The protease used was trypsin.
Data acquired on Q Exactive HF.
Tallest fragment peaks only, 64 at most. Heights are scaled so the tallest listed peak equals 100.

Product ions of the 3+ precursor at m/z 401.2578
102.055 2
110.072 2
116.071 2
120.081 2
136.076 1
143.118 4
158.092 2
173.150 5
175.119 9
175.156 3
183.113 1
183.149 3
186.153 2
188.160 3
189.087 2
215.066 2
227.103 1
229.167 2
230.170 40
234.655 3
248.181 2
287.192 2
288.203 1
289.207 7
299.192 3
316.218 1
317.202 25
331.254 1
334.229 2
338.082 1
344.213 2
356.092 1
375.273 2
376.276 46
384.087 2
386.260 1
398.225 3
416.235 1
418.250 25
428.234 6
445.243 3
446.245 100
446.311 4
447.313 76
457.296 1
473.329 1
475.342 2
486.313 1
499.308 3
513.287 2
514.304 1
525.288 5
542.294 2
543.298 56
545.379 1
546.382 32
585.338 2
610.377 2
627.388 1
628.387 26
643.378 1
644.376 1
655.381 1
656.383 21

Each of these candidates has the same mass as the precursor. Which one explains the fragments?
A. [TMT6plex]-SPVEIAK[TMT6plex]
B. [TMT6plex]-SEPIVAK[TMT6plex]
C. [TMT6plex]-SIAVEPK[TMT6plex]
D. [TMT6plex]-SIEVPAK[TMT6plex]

Choice B, [TMT6plex]-SEPIVAK[TMT6plex]. Matched b and y ion counts: 3 for A, 7 for B, 3 for C and 3 for D.

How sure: 98%
Labelled peaks: {"immonium E": 102.055, "internal EP": 227.103, "intact tag": 230.170, "a1": 289.207, "b1": 317.202, "y1": 376.276, "a2": 418.250, "b2-H2O": 428.234, "b2": 446.245, "y2": 447.313, "b3-H2O": 525.288, "b3": 543.298, "y3": 546.382, "a4": 628.387, "b4": 656.383}